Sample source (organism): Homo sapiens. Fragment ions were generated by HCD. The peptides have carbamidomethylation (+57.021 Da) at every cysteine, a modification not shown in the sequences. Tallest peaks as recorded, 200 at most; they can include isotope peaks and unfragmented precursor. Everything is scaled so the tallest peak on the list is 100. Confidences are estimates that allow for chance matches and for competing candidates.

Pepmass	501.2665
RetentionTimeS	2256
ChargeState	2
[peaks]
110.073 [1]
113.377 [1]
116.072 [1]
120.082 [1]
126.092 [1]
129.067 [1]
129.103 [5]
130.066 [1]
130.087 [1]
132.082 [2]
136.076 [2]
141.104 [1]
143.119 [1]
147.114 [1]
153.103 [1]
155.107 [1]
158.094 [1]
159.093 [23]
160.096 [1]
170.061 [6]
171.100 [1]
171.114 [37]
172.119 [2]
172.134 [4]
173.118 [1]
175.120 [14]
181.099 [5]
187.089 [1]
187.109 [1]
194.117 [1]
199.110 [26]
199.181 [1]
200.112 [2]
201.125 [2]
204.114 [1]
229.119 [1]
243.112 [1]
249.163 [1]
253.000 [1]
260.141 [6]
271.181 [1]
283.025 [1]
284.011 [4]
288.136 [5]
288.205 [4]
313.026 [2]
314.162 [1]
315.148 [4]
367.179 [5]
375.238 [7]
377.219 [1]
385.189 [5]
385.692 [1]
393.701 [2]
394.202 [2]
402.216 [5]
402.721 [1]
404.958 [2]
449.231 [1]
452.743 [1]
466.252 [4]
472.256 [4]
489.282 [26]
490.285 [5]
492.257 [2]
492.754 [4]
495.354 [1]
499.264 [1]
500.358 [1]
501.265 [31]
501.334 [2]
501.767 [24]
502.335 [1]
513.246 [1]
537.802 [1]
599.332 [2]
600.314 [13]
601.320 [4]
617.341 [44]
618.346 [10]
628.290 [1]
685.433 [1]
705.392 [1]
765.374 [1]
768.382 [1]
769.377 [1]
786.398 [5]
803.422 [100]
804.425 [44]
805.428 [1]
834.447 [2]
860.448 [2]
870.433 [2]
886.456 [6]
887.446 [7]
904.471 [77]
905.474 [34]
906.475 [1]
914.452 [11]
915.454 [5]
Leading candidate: PTWQNSIR
Chance of being right: 0.99
Not ruled out: nothing close
Modified residues: none | Formula: C44H68N14O13 | Calculated monoisotopic mass: 1000.5090 Da | Matched intensity: 86% | Taxon: Homo sapiens | Precursor neutral mass: 1000.518 Da
Annotation: y1-NH3 = 158.094 | Imm-W = 159.093 | Imm-W isotope = 160.096 | a2 = 171.114 | a2 isotope = 172.119 | y1 = 175.120 | b2-H2O = 181.099 | b2 = 199.110 | b2 isotope = 200.112 | internal SI = 201.125 | internal QN = 243.112 | internal TW-CO = 260.141 | y2-NH3 = 271.181 | internal TW = 288.136 | y2 = 288.205 | internal WQ = 315.148 | b3-H2O = 367.179 | y3 = 375.238 | b3 = 385.189 | y6-NH3++ = 393.701 | y6-NH3++ isotope = 394.202 | y6++ = 402.216 | y6++ isotope = 402.721 | y7++ = 452.743 | y4-NH3 = 472.256 | y4 = 489.282 | y4 isotope = 490.285 | prec-H2O++ = 492.257 | prec-NH3++ = 492.754 | prec++ = 501.265 | prec++ isotope = 501.767 | b4 = 513.246 | y5-H2O = 599.332 | y5-NH3 = 600.314 | y5-NH3 isotope = 601.320 | y5 = 617.341 | y5 isotope = 618.346 | y6-NH3 = 786.398 | y6 = 803.422 | y6 isotope = 804.425 | y6 2nd isotope = 805.428 | y7-H2O = 886.456 | y7-NH3 = 887.446 | y7 = 904.471 | y7 isotope = 905.474 | y7 2nd isotope = 906.475